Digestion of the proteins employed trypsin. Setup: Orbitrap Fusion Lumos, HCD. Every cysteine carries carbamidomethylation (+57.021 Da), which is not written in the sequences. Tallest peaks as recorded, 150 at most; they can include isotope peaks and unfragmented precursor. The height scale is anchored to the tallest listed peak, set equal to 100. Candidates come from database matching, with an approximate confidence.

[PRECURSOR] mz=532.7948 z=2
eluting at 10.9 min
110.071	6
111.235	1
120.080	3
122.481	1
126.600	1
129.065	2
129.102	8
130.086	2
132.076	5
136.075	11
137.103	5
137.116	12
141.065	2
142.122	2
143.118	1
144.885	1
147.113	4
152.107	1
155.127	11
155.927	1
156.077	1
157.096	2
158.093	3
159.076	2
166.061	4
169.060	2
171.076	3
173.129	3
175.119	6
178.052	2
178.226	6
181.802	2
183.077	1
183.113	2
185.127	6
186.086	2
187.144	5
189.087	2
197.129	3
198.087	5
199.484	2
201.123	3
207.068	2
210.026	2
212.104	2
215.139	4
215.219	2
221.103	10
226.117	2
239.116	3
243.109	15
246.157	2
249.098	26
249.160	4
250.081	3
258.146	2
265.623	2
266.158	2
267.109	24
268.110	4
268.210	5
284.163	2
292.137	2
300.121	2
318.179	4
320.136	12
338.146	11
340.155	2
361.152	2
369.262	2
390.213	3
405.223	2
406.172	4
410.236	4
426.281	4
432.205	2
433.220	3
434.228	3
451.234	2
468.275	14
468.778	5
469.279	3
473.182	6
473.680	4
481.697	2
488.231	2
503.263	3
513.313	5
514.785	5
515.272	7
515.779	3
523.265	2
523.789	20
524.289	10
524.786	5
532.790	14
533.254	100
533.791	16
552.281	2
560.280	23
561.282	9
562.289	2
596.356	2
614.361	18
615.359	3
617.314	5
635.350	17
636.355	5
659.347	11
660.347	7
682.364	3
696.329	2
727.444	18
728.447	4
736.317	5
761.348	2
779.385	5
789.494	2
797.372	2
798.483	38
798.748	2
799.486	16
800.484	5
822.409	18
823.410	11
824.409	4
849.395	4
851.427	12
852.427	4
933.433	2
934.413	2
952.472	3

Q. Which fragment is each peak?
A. 155.127 [y1 +K(+8.01)] | 268.210 [y2 +I] | 369.262 [y3 +T] | 426.281 [y4 +G] | 513.313 [y5 +S] | 614.361 [y6 +T] | 727.444 [y7 +L] | 798.483 [y8 +A] | 468.275 [y9^2 +H] | 267.109 [b2 +EH] | 338.146 [b3 +A] | 451.234 [b4 +L] | 552.281 [b5 +T] | 696.329 [b7 +SG] | 797.372 [b8 +T] | 137.116 [y1-18] | 596.356 [y6-18] | 249.098 [b2-18] | 320.136 [b3-18] | 433.220 [b4-18] | 239.116 [a2] | 523.789 [precursor-18^2] | 141.065 [internal GT-18] | 159.076 [internal GT] | 171.076 [internal TS-18] | 185.127 [internal AL] | 187.144 [internal LT-28] | 189.087 [internal TS] | 197.129 [internal LT-18] | 215.139 [internal LT] | 110.071 [H immonium] | 268.110 [b2 M+1] | 468.778 [y9^2 M+1] | 469.279 [y9^2 M+2] | 524.289 [precursor-18^2 M+1] | 615.359 [y6 M+1] | 728.447 [y7 M+1] | 799.486 [y8 M+1] | 800.484 [y8 M+2]

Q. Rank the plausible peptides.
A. EHALTSGTIK(+8.01) (confident)

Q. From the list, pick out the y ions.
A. y1, y2, y3, y4, y5, y6, y7, y8 and y9.

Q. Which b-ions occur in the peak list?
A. b2, b3, b4, b5, b7 and b8.

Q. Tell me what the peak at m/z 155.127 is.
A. Assignment for m/z 155.127: y1, i.e. the last residue (K), charge 1+.

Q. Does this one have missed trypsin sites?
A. No.